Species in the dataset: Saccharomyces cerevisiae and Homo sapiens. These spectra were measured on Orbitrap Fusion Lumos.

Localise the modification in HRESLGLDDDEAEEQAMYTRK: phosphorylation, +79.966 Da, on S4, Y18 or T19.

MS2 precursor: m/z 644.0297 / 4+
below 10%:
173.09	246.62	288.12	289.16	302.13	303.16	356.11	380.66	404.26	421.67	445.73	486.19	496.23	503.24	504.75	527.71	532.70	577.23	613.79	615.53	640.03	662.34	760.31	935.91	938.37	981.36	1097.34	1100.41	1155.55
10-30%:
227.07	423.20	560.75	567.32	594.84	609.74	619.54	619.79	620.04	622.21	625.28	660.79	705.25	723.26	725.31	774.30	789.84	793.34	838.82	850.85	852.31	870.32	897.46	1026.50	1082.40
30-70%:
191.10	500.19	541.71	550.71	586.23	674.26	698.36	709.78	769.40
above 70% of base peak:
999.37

b11++ at 674.26, y5 at 698.36 and y6 at 769.40 can be explained by S4 but not by Y18. What is seen for b11++ at 674.26, y5 at 698.36 and y6 at 769.40 fits S4 and does not fit T19. The modification is on S4: HRES[Phospho]LGLDDDEAEEQAMYTRK.

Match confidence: firm
Labelled peaks: [(246.62, "b4-H3PO4++"), (303.16, "b5-H3PO4++"), (380.66, "b6++"), (404.26, "y3"), (423.20, "b3"), (445.73, "b8-H3PO4++"), (503.24, "b9-H3PO4++"), (504.75, "y8-H2O++"), (560.75, "b10-H3PO4++"), (567.32, "y4"), (609.74, "b10++"), (613.79, "y10++"), (619.54, "precursor-H3PO4++++"), (619.79, "precursor-H3PO4++++ 13C"), (620.04, "precursor-H3PO4++++ 13C2"), (625.28, "b11-H3PO4++"), (660.79, "b12-H3PO4++"), (662.34, "b6-H3PO4"), (674.26, "b11++"), (698.36, "y5"), (709.78, "b12++"), (725.31, "b13-H3PO4++"), (760.31, "b6"), (769.40, "y6"), (774.30, "b13++"), (789.84, "b14-H3PO4++"), (793.34, "y13++"), (838.82, "b14++"), (850.85, "y14++"), (897.46, "y7"), (935.91, "y16++"), (938.37, "b16++"), (1026.50, "y8"), (1155.55, "y9")]